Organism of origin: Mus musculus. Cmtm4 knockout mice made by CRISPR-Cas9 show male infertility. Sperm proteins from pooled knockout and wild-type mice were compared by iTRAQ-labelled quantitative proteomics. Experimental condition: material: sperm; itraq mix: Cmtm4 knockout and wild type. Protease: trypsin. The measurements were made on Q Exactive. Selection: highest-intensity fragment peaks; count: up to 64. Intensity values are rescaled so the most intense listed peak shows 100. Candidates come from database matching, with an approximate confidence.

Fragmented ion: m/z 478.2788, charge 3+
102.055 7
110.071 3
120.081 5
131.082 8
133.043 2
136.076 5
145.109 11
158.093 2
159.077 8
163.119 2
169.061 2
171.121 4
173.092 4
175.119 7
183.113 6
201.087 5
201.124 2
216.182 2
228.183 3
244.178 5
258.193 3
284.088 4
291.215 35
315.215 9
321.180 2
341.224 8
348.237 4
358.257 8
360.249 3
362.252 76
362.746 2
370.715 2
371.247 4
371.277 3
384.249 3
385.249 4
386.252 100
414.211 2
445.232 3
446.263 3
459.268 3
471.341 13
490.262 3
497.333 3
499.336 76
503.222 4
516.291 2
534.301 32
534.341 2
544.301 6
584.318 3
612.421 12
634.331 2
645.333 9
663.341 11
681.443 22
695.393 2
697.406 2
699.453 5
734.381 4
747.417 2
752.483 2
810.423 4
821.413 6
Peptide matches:
  (itraq4)-VAAIISAEGDAK(itraq4) 0.99
Elemental formula: C57[13C]6H109N15[15N]2O20
Organism: Mus musculus
Neutral mass: 1431.815 Da
Stretches of unproven order: G9-D10
Marked peaks:
imm. E: 102.055
int. SA-CO: 131.082
intact tag: 145.109
int. SA: 159.077
int. AE-CO: 173.092
int. IS-H2O: 183.113
int. AE: 201.087
int. IS: 201.124
a1: 216.182
b1: 244.178
y1: 291.215
b2: 315.215
a3: 358.257
y2: 362.252
b3: 386.252
y3-H2O: 459.268
a4: 471.341
b4: 499.336
y4-H2O: 516.291
y4: 534.301
b5: 612.421
y5-H2O: 645.333
y5: 663.341
b6-H2O: 681.443
b6: 699.453
y6: 734.381
b7-H2O: 752.483
y7: 821.413